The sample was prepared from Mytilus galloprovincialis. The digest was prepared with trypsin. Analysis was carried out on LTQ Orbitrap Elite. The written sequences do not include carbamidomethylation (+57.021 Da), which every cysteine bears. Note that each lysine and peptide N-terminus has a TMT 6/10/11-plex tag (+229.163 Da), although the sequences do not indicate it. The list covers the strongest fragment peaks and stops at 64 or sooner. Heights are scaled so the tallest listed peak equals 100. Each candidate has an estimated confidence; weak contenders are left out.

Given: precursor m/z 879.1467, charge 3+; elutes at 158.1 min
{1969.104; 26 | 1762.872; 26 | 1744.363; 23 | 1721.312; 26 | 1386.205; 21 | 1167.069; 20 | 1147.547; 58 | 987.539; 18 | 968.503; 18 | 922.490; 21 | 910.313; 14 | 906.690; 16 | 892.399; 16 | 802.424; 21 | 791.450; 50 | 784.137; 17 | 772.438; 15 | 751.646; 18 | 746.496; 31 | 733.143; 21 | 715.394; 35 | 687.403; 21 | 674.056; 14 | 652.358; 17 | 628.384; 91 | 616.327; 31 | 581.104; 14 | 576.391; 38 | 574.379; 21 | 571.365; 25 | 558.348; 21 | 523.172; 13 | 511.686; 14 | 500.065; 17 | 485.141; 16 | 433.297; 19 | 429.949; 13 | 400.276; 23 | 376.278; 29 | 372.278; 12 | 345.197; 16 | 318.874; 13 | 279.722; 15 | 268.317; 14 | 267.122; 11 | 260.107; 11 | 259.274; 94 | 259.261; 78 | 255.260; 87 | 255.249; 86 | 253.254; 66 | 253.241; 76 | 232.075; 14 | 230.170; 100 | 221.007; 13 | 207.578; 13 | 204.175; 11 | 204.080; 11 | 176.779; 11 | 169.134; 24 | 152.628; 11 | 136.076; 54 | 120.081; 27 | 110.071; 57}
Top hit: GASGNVSTEDVVYLMHGLSIK [90%]
Molecular formula: C110[13C]8H193N27[15N]2O36S
Share of listed intensity explained: 25%
Bonds covered: 7 of 20
Species: Mytilus galloprovincialis
Order taken from the database: G1-N5, T8-D10, V11-H16, G17-L18, S19-I20
Identified fragments:
376.28	y1+ +K
576.39	y3+ +SI
746.50	y5+ +GL
616.33	b5+
715.39	b6+ +V
802.42	b7+ +S
1147.55	b10+ +TED
687.40	a6+
110.07	imm. H
136.08	imm. Y
230.17	tag ion